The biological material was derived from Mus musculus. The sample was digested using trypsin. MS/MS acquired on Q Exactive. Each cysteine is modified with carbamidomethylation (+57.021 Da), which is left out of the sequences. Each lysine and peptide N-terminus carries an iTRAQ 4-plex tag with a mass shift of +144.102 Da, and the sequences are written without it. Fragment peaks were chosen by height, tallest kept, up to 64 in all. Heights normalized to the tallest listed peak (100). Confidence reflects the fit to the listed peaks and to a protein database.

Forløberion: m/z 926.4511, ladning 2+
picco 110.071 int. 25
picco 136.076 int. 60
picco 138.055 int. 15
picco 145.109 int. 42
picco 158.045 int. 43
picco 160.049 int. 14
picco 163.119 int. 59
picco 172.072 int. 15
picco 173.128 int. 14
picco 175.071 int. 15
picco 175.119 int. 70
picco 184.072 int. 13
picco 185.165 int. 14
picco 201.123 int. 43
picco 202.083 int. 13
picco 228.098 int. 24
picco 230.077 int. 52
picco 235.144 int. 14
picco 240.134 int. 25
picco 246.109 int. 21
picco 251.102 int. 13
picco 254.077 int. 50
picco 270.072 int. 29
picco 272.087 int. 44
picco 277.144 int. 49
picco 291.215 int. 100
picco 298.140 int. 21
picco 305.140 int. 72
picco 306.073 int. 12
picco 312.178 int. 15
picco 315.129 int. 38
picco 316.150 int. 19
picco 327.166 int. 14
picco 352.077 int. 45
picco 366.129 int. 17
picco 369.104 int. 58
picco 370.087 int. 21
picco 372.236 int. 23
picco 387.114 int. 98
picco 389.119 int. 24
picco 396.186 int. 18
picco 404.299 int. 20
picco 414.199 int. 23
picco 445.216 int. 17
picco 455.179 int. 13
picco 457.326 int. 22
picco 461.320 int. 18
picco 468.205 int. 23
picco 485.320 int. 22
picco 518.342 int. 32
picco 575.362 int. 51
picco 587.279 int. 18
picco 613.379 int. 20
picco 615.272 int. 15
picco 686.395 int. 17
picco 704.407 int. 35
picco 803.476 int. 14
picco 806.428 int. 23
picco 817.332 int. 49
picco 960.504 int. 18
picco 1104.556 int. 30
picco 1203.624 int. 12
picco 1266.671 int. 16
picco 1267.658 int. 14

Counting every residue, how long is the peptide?
Peptide length = 14 residues.

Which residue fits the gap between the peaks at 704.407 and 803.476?
gap=99.069; residue=valine (V); residue mass=99.068

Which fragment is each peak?
291.215 [y1], 404.299 [y2], 461.320 [y3], 518.342 [y4], 575.362 [y5], 704.407 [y6], 803.476 [y7], 305.140 [b1], 468.205 [b2], 615.272 [b3], 817.332 [b5], 686.395 [y6-H2O], 277.144 [a1], 587.279 [a3], 172.072 [internal-GGG], 136.076 [imm. Y], 145.109 [whole tag]

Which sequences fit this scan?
{"CYFSDMTVEGGGLK": "strong"}

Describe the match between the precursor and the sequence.
The calculated m/z comes out at 926.4466, for an error of +4.9 ppm.